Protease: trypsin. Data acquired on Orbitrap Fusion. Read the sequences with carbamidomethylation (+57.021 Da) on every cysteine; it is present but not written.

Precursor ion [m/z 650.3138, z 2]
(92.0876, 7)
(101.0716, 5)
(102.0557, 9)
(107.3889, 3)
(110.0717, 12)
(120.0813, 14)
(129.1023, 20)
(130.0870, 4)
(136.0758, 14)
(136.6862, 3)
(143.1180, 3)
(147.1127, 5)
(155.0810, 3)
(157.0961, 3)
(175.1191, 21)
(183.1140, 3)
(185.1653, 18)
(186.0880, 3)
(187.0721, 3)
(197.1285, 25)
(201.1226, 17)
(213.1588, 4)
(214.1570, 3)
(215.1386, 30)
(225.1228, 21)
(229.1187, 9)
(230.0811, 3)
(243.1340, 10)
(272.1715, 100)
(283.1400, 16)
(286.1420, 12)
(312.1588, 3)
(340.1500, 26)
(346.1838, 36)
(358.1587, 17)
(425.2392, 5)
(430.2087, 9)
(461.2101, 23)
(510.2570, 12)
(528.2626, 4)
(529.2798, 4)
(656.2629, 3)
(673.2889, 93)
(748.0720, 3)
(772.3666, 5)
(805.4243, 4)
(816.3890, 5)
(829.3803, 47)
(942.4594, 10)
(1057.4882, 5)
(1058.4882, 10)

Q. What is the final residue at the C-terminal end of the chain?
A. It is arginine (R).

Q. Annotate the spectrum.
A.
mz,ion
175.1191,y1 +R
346.1838,y3 +NG
461.2101,y4 +D
673.2889,y6 +PD
772.3666,y7 +V
829.3803,y8 +G
942.4594,y9 +I
1057.4882,y10 +D
243.1340,b2 +EL
358.1587,b3 +D
528.2626,b5 +IG
656.2629,y6-17
225.1228,b2-18
340.1500,b3-18
510.2570,b5-18
102.0557,a1
215.1386,a2
129.1023,internal GV-28
157.0961,internal GV
197.1285,internal VP
201.1226,internal LD-28
229.1187,internal LD
286.1420,internal DIG

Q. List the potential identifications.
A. ELDIGVPDDNGR (almost certain)

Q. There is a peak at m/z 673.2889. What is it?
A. The peak at m/z 673.2889 is the ion y6, which here means the last 6 residues (PDDNGR), charge 1+.

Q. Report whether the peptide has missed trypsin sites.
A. It has none.

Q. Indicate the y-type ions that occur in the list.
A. y1, y3, y4, y6, y7, y8, y9 and y10.

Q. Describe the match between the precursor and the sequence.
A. From the calculated m/z, 650.3124, an error of +2.1 ppm follows.